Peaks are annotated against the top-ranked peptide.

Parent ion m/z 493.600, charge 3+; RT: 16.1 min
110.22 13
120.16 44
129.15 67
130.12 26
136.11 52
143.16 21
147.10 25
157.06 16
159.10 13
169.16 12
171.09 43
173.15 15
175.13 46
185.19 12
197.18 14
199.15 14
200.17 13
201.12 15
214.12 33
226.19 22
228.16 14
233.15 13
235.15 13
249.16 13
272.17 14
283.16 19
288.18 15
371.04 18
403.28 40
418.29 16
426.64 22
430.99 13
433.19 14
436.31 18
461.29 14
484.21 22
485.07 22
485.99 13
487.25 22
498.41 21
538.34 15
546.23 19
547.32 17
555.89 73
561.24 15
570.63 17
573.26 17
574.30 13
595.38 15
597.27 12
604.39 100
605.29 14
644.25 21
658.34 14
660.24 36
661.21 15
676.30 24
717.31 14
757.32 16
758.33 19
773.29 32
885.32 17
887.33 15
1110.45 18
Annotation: y1+ 175.13, y3+ 436.31, y4+ 573.26, y5+ 644.25, y6+ 757.32, y7+ 885.32, y9+ 1110.45, y9++ 555.89, y10++ 604.39, y10+++ 403.28, b2+ 171.09, b3+ 272.17, y1-H2O+ 157.06, a2+ 143.16, b8++ or y3-H2O+ 418.29, H immonium 110.22, F immonium 120.16
Sequence: VATPPQQLAHFNR (99%)
Monoisotopic mass: 1477.7790 Da; Bond coverage: 9 of 12; Protein: Actin-related protein 8 (Arp8, Q9VX09); Location: 120-132; Stretches of unproven order: V1-A2, P5-Q6, F11-N12

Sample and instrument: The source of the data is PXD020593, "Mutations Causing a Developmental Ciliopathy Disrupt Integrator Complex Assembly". The study covers Drosophila melanogaster and Homo sapiens. The sample: strain: S2. Proteolytic enzyme: trypsin. The instrument in this experiment was Orbitrap Fusion. Fragment m/z values are accurate only to about 0.5.